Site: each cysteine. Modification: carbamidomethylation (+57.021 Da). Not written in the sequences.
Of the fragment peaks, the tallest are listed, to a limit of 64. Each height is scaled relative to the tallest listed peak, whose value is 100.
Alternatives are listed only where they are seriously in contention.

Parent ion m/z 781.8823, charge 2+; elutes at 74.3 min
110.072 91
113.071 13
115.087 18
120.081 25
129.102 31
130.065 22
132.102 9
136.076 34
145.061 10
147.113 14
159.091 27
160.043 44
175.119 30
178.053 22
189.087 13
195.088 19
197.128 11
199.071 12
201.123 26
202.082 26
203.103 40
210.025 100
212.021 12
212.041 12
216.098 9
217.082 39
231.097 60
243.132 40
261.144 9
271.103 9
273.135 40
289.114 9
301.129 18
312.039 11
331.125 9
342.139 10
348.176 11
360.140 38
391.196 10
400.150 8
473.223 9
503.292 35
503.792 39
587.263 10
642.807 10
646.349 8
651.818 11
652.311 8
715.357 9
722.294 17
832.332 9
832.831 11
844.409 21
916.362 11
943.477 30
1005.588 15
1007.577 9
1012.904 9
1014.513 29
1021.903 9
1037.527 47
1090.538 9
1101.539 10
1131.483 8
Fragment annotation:
ion	m/z
b2	231.097
a2	203.103
y2-H2O	243.132
b3	360.140
b8	943.477
b9	1014.513
b7	844.409
y3	348.176
b12^2	651.818
b10	1101.539
b5	587.263
b12-H2O^2	642.807
y1	132.102
b4	473.223
int. NSE	331.125
y2	261.144
int. SNS	289.114
int. SNS-H2O	271.103
b6	715.357
y10	1090.538
Putative peptide: TEELNKEVASNSEL
Certainty: 0.99
Other contenders: none
Modified residues: none; Calculated monoisotopic mass: 1561.7471 Da; Precursor mass error: +1.9 ppm; Cleavages seen: 12 of 13; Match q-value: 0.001

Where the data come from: This one is from Homo sapiens. Sample details: material: reconstructed human epidermis. Cleaved with trypsin. Spectrometer: Q Exactive HF.